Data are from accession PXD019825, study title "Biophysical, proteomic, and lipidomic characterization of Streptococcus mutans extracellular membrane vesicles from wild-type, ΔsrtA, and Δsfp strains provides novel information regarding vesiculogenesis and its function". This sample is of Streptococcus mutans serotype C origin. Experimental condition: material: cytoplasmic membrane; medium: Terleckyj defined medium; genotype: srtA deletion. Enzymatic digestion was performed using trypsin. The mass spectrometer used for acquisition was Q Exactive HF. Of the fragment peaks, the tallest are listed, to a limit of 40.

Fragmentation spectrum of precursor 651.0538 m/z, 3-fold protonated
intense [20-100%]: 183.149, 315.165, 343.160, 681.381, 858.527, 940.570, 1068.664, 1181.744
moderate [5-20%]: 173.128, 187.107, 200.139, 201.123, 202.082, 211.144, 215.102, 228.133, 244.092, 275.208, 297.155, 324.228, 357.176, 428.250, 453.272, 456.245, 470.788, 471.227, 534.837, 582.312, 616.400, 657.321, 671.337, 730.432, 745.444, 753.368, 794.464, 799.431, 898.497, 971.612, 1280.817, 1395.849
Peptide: no confident match
Measured neutral mass: 1950.140 Da